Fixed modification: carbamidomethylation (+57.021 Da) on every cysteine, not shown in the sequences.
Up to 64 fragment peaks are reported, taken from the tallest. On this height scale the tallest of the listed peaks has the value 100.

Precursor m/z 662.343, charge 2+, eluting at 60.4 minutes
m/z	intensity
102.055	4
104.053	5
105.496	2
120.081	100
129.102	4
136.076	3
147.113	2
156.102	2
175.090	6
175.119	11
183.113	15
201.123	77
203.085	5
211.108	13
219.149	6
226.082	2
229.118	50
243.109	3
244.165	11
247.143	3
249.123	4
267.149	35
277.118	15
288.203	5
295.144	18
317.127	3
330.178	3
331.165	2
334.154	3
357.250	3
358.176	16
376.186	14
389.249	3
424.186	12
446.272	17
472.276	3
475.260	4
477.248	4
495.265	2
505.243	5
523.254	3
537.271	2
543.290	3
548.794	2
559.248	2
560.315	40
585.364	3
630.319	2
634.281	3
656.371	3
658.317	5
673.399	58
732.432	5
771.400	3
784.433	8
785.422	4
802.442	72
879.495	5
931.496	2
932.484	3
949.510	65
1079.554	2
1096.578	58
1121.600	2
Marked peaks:
120.081	imm. F
244.165	y2
175.090	a2
732.432	y6
879.495	y7
104.053	imm. M
203.085	b2
129.102	y1-18
472.276	y4
585.364	y5
357.250	y3
317.127	b3
147.113	y1
1121.600	y9
Possible identities:
1. MANQFFIDLPK, firm, 99%
Modifications: none
Share of listed intensity explained: 19%
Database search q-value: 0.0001
Source protein: Methionine--tRNA ligase, cytoplasmic (PSYICH_LOCUS14712, A0A9P0D586)
Location: 443-453
Protein's organism: Psylliodes chrysocephalus
Stretches of unproven order: M1-A2
Looks chimeric with: EVFFELNGTLR [z=2] - y1 175.119, b2 229.118, y2 288.203, b3 376.186, y3 389.249, y4 446.272, b4 523.254, y5 560.315, y6 673.399, y7 802.442, y8 949.510, y9 1096.578

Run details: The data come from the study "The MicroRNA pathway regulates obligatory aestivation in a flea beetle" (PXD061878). The sample was sourced from Psylliodes chrysocephalus. Experimental condition: material: whole body, adult females (pool of 4). Digestion enzyme: trypsin. Spectra were acquired by HCD fragmentation; the instrument was Q Exactive.